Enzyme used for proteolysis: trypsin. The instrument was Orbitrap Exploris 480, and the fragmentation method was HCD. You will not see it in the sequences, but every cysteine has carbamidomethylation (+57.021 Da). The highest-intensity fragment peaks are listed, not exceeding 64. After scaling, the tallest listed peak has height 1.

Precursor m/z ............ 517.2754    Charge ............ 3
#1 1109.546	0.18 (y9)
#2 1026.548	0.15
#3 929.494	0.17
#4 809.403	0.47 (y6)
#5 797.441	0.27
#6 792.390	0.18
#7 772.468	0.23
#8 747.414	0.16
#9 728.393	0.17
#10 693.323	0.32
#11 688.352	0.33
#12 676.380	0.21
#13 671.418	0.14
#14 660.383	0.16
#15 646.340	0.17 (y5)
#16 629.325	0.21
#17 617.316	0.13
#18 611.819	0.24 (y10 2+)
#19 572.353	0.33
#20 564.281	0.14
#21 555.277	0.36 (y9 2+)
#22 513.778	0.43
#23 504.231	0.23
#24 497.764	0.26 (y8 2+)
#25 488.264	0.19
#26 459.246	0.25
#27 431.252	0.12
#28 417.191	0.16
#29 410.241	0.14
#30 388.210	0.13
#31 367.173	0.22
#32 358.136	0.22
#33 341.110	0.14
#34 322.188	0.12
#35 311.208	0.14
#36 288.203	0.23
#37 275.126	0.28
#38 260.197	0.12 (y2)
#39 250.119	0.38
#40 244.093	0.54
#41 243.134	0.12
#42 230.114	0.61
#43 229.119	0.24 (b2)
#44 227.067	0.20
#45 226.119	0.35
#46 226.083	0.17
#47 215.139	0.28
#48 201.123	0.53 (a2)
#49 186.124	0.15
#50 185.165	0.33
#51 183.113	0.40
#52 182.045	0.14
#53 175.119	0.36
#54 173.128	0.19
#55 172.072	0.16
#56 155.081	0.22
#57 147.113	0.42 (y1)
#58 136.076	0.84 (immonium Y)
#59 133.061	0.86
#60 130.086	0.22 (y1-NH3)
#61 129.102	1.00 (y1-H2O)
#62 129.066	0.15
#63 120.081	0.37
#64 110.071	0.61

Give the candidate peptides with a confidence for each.
EVVIDGKYEEQIK, probability 99%

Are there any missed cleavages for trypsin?
1 left uncut: after K7.

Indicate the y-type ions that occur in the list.
y1, y2, y5, y6, y8, y9 and y10.